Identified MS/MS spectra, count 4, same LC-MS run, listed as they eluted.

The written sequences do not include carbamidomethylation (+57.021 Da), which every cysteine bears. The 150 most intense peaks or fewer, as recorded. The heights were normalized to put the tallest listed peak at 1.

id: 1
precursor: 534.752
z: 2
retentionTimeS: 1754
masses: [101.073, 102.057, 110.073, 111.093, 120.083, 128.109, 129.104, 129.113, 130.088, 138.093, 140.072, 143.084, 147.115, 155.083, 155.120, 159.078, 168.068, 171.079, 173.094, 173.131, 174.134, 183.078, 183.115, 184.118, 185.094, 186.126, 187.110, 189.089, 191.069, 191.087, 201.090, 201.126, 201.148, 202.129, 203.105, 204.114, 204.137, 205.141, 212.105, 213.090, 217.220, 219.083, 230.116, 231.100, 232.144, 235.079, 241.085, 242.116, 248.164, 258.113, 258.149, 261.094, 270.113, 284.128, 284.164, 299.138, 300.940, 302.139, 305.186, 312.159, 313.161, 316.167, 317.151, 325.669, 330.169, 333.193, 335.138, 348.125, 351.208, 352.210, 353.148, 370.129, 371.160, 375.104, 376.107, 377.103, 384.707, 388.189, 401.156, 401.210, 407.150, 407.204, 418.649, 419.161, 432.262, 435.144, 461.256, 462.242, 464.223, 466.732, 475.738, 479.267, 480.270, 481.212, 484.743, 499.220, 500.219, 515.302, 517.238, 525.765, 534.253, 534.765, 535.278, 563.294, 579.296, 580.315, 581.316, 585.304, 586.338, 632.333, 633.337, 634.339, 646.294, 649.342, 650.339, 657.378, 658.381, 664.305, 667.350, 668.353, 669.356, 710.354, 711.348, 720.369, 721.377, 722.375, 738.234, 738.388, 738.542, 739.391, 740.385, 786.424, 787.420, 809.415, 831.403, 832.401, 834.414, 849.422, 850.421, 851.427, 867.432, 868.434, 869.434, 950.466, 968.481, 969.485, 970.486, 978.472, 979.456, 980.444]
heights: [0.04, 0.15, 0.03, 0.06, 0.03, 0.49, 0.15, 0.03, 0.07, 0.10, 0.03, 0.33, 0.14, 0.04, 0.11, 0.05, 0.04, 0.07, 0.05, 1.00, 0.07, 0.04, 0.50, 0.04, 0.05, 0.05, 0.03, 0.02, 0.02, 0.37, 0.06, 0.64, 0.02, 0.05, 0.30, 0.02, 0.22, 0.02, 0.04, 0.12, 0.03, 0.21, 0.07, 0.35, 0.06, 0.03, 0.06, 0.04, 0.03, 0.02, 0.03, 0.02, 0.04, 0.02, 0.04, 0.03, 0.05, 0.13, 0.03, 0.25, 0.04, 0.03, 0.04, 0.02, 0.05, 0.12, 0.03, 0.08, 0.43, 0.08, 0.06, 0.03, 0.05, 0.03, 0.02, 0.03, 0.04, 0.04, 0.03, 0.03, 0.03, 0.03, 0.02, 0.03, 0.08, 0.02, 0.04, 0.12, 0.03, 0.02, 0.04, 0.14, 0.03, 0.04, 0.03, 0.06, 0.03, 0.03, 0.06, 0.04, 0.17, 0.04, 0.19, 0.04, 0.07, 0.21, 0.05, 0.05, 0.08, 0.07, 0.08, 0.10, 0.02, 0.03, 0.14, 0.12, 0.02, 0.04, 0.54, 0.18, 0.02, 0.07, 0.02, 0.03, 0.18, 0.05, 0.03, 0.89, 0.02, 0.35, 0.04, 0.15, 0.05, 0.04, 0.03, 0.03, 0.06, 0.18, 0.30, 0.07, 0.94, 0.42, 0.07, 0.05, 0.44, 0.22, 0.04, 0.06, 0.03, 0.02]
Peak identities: y2 (232.144) | y3 (333.193) | y4 (432.262) | y5 (579.296) | y6 (650.339) | y6++ (325.669) | y7 (721.377) | y8 (850.421) | b2 (219.083) | b3 (348.125) | b4 (419.161) | y3-NH3 (316.167) | y5-CH4SO (515.302) | y6-CH4SO (586.338) | y6-H2O (632.333) | y7-CH4SO (657.378) | y8-CH4SO (786.424) | b4-H2O (401.156) | a2 (191.087) | Imm-E (102.057) | y7-CH4SO isotope (658.381) | y7 isotope (722.375) | y8 isotope (851.427)
Best match: SMEAAM[+15.9949]VTGR 90%
Calculated mass: 1067.4740 Da; Share of listed intensity explained: 15%; Bond coverage: 7 of 9; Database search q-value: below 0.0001; Precursor neutral mass: 1067.489 Da
Probable co-eluting peptide: VTEASTQFGK, charge 2, m/z 534.28; its peaks: y1 (147.115) | b2 (201.126) | y2 (204.137) | b3 (330.169) | y3 (351.208) | b4 (401.210) | y4 (479.267) | y5 (580.315) | y6 (667.350) | y7 (738.388) | y8 (867.432) | y9 (968.481)

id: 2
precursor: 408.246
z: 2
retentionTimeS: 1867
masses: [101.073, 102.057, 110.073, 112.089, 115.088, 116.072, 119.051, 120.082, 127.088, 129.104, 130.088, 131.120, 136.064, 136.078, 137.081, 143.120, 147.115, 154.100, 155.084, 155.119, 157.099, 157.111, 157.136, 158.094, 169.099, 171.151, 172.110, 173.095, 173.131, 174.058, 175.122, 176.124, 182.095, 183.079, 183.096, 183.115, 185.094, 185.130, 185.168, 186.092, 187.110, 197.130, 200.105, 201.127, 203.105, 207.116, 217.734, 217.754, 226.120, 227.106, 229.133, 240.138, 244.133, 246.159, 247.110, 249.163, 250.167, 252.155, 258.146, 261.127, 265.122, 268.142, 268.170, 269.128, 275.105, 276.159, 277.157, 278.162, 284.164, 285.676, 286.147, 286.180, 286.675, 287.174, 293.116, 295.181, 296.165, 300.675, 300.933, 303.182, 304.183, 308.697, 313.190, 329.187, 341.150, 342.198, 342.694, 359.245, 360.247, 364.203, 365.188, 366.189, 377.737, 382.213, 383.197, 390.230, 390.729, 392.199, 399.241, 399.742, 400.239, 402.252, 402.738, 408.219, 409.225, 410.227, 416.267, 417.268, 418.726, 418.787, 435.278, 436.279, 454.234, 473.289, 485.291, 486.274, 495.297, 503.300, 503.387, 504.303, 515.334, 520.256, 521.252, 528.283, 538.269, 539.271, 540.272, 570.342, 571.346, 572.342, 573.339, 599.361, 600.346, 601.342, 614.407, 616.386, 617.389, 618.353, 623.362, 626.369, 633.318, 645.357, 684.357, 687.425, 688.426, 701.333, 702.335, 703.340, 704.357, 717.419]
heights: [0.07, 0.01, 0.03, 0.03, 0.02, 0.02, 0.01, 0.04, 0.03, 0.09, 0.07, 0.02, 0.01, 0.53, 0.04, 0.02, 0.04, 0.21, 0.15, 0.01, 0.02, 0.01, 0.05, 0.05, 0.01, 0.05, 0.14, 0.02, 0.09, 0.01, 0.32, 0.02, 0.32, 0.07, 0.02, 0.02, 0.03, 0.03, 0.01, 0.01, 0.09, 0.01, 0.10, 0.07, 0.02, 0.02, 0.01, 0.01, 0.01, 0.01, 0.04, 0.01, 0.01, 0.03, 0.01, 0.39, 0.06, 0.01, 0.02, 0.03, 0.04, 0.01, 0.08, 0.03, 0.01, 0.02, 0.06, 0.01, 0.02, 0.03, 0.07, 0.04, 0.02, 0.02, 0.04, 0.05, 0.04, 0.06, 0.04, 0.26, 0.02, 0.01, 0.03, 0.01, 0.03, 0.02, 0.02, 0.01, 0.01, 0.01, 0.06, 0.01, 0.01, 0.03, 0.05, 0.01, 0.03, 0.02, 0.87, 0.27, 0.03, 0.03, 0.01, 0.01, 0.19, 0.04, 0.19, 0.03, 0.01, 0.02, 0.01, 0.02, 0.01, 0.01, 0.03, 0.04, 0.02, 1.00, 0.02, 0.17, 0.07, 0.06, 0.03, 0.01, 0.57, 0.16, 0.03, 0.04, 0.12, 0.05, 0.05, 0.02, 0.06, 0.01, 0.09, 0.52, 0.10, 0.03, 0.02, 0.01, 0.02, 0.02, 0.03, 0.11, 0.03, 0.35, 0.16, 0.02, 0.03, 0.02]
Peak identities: y1 (175.122) | y2 (303.182) | y3 (416.267) | y4 (503.300) | y4++ (252.155) | y5 (616.386) | y5++ (308.697) | y6 (687.425) | b2 (200.105) | b3 (313.190) | y1-H2O (157.111) | y1-NH3 (158.094) | y4-H2O (485.291) | y4-NH3 (486.274) | y5-NH3 (599.361) | b2-H2O (182.095) | b2-NH3 (183.079) | b3-H2O (295.181) | b3-NH3 (296.165) | b4-H2O (382.213) | b4-NH3 (383.197) | b5-H2O (495.297) | b6-H2O (623.362) | a1 (101.073) | a2 (172.110) | p-H2O++ (399.241) | int AI-CO (157.136) | int IS-CO (173.131) | int IS-H2O (183.115) | int AI (185.130) | int IS (201.127) | int SIQ (329.187) | Imm-R-NH3 (112.089) | y1 isotope (176.124) | b2-H2O isotope (183.096) | y2 isotope (304.183) | p-H2O++ isotope (399.742) | y3 isotope (417.268) | y4 isotope (504.303) | y5 isotope (617.389) | y6 isotope (688.426)
Best match: QAISIQR 99%
Calculated mass: 814.4661 Da; Share of listed intensity explained: 49%; Bond coverage: 6 of 6; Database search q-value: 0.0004; Organism: Carnobacterium divergens; Precursor neutral mass: 814.477 Da
Probable co-eluting peptide: SGVPNAIR, charge 2, m/z 407.24; its peaks: b3 (244.133) | y3 (359.245) | y4 (473.289) | y5 (570.342)

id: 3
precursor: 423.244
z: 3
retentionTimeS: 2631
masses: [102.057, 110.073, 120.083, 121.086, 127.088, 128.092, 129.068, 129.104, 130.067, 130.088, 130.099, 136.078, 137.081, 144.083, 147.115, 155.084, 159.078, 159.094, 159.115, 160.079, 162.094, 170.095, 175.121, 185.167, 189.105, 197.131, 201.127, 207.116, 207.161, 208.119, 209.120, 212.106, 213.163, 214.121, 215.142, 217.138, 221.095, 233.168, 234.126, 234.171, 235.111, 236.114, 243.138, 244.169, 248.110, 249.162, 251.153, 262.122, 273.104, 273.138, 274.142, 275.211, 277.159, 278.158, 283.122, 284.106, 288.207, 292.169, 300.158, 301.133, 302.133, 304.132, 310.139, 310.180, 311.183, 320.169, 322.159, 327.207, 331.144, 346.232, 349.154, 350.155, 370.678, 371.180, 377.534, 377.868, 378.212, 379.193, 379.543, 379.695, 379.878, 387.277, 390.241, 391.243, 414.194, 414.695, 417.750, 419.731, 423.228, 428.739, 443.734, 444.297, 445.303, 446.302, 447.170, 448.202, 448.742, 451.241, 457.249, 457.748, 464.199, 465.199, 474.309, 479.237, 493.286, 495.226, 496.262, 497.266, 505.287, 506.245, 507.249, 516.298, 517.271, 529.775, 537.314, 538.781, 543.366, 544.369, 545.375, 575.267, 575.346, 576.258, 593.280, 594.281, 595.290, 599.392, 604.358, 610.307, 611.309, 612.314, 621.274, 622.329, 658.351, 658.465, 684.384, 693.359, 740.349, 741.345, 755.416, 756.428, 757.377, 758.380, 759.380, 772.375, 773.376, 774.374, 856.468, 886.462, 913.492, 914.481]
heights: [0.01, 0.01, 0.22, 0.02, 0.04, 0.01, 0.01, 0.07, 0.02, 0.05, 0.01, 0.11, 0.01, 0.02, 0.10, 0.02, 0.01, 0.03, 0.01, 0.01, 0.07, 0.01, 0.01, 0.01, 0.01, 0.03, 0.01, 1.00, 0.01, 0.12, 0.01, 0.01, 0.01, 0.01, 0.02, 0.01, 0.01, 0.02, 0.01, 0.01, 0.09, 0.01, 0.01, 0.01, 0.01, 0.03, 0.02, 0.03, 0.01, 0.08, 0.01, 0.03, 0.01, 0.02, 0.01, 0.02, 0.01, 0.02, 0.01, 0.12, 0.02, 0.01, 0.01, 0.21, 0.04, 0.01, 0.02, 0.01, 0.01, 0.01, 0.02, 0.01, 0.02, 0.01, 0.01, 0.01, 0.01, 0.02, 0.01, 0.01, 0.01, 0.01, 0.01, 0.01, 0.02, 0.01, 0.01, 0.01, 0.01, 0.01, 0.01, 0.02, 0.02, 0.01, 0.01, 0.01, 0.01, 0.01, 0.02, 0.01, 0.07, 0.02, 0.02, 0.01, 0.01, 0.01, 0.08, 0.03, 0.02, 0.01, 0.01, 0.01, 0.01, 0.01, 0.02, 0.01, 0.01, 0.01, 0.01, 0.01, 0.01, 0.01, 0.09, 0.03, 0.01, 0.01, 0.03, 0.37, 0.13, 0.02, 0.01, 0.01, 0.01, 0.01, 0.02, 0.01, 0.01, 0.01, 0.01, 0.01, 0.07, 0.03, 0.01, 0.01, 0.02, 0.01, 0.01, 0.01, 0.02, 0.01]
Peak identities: y1 (175.121) | y2 (288.207) | y3 (387.277) | y4 (474.309) | b2 (251.153) | b4 (493.286) | b5 (622.329) | b6 (693.359) | y8-H2O++ (443.734) | b3-H2O (346.232) | Imm-E (102.057) | Imm-H (110.073)
Best match: LHLEEATSVLR 90%
Calculated mass: 1266.6932 Da; Share of listed intensity explained: 3%; Bond coverage: 8 of 10; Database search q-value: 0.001; Organism: Carnobacterium divergens; Precursor neutral mass: 1266.710 Da

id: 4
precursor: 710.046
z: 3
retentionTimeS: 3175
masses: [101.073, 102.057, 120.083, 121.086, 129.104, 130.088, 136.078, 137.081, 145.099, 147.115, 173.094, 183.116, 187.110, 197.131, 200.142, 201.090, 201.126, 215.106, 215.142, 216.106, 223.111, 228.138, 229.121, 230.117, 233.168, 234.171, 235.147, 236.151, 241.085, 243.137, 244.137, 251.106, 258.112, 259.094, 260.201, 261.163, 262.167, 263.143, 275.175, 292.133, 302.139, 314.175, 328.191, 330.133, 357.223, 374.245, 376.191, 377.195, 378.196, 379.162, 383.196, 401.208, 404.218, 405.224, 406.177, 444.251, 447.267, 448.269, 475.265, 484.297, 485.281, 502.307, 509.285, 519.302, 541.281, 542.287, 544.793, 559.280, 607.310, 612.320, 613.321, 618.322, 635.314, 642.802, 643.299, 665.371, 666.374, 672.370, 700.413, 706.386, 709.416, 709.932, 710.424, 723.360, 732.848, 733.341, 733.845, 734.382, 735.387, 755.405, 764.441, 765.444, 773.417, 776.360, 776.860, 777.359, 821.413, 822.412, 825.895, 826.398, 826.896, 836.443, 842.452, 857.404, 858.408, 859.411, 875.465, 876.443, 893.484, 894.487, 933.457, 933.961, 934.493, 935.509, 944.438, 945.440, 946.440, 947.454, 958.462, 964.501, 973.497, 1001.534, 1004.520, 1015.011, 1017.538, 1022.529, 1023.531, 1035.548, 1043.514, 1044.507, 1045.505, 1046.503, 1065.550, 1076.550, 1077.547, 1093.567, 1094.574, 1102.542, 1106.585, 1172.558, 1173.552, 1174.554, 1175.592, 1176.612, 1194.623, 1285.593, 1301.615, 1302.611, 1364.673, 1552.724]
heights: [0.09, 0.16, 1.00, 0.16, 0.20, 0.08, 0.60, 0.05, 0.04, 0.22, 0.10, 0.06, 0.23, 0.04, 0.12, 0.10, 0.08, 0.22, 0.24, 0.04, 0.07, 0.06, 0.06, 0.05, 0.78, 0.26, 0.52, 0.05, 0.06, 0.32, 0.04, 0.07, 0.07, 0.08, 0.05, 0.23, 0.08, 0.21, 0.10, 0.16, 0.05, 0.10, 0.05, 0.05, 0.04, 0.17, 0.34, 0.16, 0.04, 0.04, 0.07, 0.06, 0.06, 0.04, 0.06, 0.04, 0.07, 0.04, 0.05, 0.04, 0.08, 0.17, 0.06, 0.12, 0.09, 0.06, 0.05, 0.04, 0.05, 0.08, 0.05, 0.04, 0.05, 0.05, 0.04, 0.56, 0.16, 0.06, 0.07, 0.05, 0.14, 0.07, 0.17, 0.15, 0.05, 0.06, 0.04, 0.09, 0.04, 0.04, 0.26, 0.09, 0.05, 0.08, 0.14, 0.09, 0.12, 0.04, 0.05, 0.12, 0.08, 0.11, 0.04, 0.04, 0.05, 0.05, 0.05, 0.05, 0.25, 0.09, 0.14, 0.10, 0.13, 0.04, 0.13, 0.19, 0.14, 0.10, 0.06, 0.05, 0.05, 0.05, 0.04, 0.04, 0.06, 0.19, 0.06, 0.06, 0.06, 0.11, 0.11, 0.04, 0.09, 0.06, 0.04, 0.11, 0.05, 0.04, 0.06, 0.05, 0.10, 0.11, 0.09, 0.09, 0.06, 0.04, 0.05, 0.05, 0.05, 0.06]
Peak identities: y1 (147.115) | y2 (260.201) | y3 (374.245) | y4 (502.307) | y5 (665.371) | y6 (764.441) | y7 (893.484) | y8 (1022.529) | y9 (1093.567) | y10 (1194.623) | b2 (263.143) | b6 (706.386) | b7 (821.413) | b8 (934.493) | b9 (1035.548) | b10 (1106.585) | b11++ (618.322) | b12 (1364.673) | y1-H2O (129.104) | y1-NH3 (130.088) | y4-H2O (484.297) | y4-NH3 (485.281) | y8-H2O (1004.520) | y9-NH3 (1076.550) | y10-H2O (1176.612) | b9-H2O (1017.538) | b10-H2O++ (544.793) | a2 (235.147) | int TAE (302.139) | int VDI (328.191) | int AEE (330.133) | int DITA (401.208) | int YQN (406.177) | int TDKV (444.251) | Imm-Q (101.073) | Imm-E (102.057) | Imm-Y (136.078) | Imm-Y isotope (137.081) | a2 isotope (236.151) | y5 isotope (666.374) | y6 isotope (765.444) | b7 isotope (822.412) | y7 isotope (894.487) | y8 isotope (1023.531) | y9-NH3 isotope (1077.547) | y9 isotope (1094.574)
Best match: VYTDKVDITAEEVYQNLK 90%
Calculated mass: 2127.0736 Da; Share of listed intensity explained: 35%; Bond coverage: 13 of 17; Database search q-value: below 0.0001; Precursor neutral mass: 2127.116 Da
Probable co-eluting peptide: FLDVVSYQEVSNMAHEGAK, charge 3, m/z 708.68; its peaks: b2 (261.163) | y3 (275.175) | b3 (376.191) | y4 (404.218) | b4 (475.265) | y5 (541.281) | y6 (612.320) | y8 (857.404) | y9 (944.438) | y10 (1043.514) | y11 (1172.558)

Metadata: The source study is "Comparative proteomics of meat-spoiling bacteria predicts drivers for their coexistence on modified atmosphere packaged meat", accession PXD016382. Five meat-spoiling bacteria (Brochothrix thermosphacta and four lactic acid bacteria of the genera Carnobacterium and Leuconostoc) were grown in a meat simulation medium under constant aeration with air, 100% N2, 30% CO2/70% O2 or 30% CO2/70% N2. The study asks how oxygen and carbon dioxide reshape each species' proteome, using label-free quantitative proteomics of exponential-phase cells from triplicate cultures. Proteolysis: trypsin. Instrument: Q Exactive HF-X, HCD.